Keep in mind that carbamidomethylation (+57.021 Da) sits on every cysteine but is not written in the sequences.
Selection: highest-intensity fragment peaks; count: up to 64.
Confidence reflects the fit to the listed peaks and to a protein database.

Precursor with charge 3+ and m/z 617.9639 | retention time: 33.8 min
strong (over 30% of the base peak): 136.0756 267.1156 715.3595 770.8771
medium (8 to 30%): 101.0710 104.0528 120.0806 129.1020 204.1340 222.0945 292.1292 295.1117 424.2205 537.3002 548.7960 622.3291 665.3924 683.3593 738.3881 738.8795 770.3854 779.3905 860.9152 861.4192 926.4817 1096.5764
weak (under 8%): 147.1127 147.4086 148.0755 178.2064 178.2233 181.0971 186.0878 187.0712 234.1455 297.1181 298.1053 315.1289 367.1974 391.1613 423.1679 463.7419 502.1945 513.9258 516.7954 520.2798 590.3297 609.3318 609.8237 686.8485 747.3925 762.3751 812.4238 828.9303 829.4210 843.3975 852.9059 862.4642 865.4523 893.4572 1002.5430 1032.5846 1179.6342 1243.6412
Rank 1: MYQGEFGLNM(ox)KLGYGK
Probability: 99%
PTMs: oxidation on M10 | Theoretical neutral mass: 1850.8695 Da | Mass error: +0.2 ppm | Bond coverage: 15 of 15 | Order taken from the database: none
Peak labels:
a2: 267.12
y14-NH3++: 770.88
y13++: 715.36
immonium Y: 136.08
immonium M: 104.05
y11++: 622.33
y14-H2O++: 770.39
y4: 424.22
y14++: 779.39
y15++ isotope: 861.42
b2: 295.11
y2: 204.13
immonium F: 120.08
immonium Q: 101.07
y10++: 548.80
y13-CH4SO++: 683.36
internal YQ: 292.13
y8: 926.48
y15++: 860.92
y5: 537.30
y10: 1096.58
y1-H2O: 129.10
y6: 665.39
y10-CH4SO++: 516.80
y11-CH4SO++: 590.33
internal QGE: 315.13
y1: 147.11
b3: 423.17
y11: 1243.64
y3: 367.20
y14-CH4SO++: 747.39
y8++: 463.74
y10-CH4SO: 1032.58
y7: 812.42
y15-CH4SO++: 828.93
y12++: 686.85
internal GE: 187.07
internal QGE-H2O: 297.12
y15-CH4SO++ isotope: 829.42
y9++: 520.28
y11-CH4SO: 1179.63
internal QG: 186.09
internal GEFG: 391.16

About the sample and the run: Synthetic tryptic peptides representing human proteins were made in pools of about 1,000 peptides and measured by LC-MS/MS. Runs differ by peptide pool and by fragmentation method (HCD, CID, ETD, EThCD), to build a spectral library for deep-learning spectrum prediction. Experimental condition: run type: standard; material: synthetic tryptic peptide pool. Tandem mass spectra were obtained on Orbitrap Fusion ETD by means of HCD fragmentation. The peptides are synthetic standards.